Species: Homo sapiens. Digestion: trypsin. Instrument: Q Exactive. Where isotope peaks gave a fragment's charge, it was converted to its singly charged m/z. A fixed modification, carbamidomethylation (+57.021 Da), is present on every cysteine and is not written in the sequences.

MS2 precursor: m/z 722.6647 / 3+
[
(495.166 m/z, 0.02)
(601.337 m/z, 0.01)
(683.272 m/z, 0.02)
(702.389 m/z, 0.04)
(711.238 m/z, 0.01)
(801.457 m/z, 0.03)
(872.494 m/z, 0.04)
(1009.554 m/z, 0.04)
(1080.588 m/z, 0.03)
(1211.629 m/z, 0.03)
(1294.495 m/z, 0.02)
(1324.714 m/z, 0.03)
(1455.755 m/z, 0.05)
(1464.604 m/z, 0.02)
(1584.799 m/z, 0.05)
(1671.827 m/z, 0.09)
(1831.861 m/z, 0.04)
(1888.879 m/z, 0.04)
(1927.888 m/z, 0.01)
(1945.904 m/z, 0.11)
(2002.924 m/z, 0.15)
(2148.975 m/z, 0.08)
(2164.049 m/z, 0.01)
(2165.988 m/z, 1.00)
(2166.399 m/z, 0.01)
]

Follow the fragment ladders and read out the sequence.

A precursor at m/z 722.6647 with charge 3+ means a neutral mass of 2164.972 Da.

y series, read from the C-terminus, beginning at water plus a proton (19.018):
y ion 601.337: +582.319 = unidentified residues
y ion 702.389: +101.052 = T
y ion 801.457: +99.068 = V
y ion 872.494: +71.037 = A
y ion 1009.554: +137.060 = H
y ion 1080.588: +71.034 = A
y ion 1211.629: +131.041 = M
y ion 1324.714: +113.085 = L/I
y ion 1455.755: +131.041 = M
y ion 1584.799: +129.044 = E
y ion 1671.827: +87.028 = S
y ion 1831.861: +160.034 = C(+57.02)
y ion 1888.879: +57.018 = G
y ion 1945.904: +57.025 = G
y ion 2002.924: +57.020 = G
Spacing between the final y ion and MH+: 163.06 = Y

Starting from a proton (1.007), the b series reads from the N-terminus:
b ion 495.166: +494.159 = unidentified residues
b ion 711.238: +216.072 = a gap that may be D + T, or E + S (this step gives no order)
b ion 1294.495: +583.257 = unidentified residues
b ion 1464.604: +170.109 = a gap that may be A + V, or G + L/I (this step gives no order)

The steps fix YGGGCSEMLMAHAVT[gap 582.319], where a mass stands for residues that they leave open. L = Leu or Ile.

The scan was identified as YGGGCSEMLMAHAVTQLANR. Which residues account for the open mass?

The gap of 582.319 is QLANR, calculated 582.324.
Calculated mass 2164.982 Da; observed 2164.972 Da.

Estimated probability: 99%
Annotation:
- y5, 601.337
- y6, 702.389
- y7, 801.457
- y8, 872.494
- y9, 1009.554
- y10, 1080.588
- y11, 1211.629
- y12, 1324.714
- y13, 1455.755
- y14, 1584.799
- y15, 1671.827
- y16, 1831.861
- y17, 1888.879
- y18, 1945.904
- y19, 2002.924
- b5, 495.166
- b7, 711.238
- b12, 1294.495
- b13^2, 683.272
- b14, 1464.604
- y18-18, 1927.888
- p, 2165.988